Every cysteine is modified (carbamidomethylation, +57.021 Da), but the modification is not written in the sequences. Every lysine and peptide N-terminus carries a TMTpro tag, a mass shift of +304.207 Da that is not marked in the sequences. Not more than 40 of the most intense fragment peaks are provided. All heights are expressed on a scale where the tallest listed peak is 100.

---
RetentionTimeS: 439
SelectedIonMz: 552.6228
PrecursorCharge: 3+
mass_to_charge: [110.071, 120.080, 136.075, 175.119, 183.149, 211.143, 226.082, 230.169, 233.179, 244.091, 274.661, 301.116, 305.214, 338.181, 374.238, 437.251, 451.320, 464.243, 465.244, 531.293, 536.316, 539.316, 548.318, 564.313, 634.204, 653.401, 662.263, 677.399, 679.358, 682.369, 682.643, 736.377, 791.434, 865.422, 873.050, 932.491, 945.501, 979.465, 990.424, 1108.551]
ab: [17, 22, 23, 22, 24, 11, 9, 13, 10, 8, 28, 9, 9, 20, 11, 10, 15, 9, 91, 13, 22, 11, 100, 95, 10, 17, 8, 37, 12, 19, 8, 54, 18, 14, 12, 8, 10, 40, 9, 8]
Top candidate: CVLNEGMPIYR
Est. probability: 99%
Modified residues: only the fixed ones
Theoretical neutral mass: 1654.8496 Da
Mass error: -1.8 ppm
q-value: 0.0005
Protein: DnaJ homolog subfamily A member 1 (DNAJA1, P31689)
Protein positions: 302-312
Protein's organism: Homo sapiens
Precursor neutral mass: 1654.847 Da
Peak assignments:
- imm(Y), 136.075
- y1, 175.119
- int. PI-CO, 183.149
- int. PI, 211.143
- int. NE-H2O, 226.082
- int. NE, 244.091
- y4++, 274.661
- int. NEG, 301.116
- tag ion, 305.214
- y2, 338.181
- a1, 437.251
- b1, 465.244
- y4-NH3, 531.293
- a2, 536.316
- y4, 548.318
- b2, 564.313
- b3, 677.399
- y5, 679.358
- y6, 736.377
- b4, 791.434
- y7, 865.422
- y8, 979.465
- b7, 1108.551

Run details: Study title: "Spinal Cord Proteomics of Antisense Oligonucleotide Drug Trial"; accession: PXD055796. This sample is of Homo sapiens origin. Recorded for this sample: run type: fraction series; material: spinal cord tissue; extract: high-pH reversed-phase peptide fraction; fraction: 86. Protein digestion was performed with trypsin. Spectra were recorded on Orbitrap Astral using HCD fragmentation.